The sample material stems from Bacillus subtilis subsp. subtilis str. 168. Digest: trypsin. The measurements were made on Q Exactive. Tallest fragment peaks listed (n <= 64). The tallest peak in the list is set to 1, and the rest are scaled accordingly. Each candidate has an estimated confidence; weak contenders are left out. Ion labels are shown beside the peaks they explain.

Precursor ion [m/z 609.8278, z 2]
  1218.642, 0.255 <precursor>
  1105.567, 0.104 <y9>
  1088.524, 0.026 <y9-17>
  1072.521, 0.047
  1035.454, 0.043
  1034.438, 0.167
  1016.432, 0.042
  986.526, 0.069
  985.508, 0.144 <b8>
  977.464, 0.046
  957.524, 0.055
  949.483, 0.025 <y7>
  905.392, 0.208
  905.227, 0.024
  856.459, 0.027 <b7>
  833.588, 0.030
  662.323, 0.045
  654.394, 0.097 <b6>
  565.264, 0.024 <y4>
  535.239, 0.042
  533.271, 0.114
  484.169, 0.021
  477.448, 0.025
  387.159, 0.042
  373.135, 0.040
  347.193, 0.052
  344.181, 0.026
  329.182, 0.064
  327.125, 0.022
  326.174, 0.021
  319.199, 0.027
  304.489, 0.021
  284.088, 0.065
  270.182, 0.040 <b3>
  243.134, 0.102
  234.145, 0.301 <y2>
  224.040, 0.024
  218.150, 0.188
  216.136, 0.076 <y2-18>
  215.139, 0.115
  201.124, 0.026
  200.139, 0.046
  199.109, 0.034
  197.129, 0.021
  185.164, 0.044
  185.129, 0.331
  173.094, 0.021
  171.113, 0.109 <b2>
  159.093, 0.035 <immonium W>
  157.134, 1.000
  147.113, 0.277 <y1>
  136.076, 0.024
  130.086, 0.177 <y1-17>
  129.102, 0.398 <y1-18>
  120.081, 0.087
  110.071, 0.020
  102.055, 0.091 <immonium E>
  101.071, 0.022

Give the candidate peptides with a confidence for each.
1. IGVIRDW(+15.99)ESK, 90%

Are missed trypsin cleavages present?
Yes, 1; the enzyme did not cut after R5.

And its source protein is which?
Small ribosomal subunit protein uS3 (rpsC, P21465), residues 12 to 21.

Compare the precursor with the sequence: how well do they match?
Using the theoretical m/z of 609.8275, one obtains an error of +0.5 ppm.

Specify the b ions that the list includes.
b2, b3, b6, b7 and b8.